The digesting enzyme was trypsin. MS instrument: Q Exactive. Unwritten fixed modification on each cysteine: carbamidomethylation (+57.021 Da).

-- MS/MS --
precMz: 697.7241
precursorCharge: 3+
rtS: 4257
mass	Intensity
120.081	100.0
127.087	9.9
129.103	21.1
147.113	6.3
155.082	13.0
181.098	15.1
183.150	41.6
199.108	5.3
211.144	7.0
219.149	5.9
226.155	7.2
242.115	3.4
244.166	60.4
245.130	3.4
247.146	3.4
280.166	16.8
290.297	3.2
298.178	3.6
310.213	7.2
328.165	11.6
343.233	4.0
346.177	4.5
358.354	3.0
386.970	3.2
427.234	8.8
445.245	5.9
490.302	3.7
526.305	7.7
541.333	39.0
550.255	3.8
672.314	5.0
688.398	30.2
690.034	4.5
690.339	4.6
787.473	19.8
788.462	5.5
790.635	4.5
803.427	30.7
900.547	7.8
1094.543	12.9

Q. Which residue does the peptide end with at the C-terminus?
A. Lysine [K].

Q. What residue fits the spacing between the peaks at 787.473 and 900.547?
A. The gap equals 113.074 and corresponds to leucine or isoleucine (L/I), which has a residue mass of 113.084.

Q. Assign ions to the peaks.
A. 147.113 -> y1+ | 244.166 -> y2+ | 343.233 -> y3+ | 541.333 -> y5+ | 688.398 -> y6+ | 787.473 -> y7+ | 900.547 -> y8+ | 690.339 -> b6+ | 803.427 -> b7+ | 1094.543 -> b10+ | 129.103 -> y1-H2O+ | 226.155 -> y2-H2O+ | 490.302 -> y9-H2O++ | 127.087 -> internal GP-CO | 155.082 -> internal GP | 181.098 -> internal PT-H2O | 183.150 -> internal PI-CO | 199.108 -> internal PT | 211.144 -> internal PI | 242.115 -> internal SGP | 245.130 -> internal FP | 280.166 -> internal PTV-H2O | 298.178 -> internal PTV | 310.213 -> internal PIV | 328.165 -> internal FPT-H2O | 346.177 -> internal FPT | 445.245 -> internal VFPT | 120.081 -> immonium F

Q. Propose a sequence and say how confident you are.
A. KLFEN[Deamidated]GLFSGPIVFPTVPK (probable, 90%)

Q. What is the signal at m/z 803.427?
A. At m/z 803.427: b7+, corresponding to the first 7 residues (KLFENGL), charge 1+.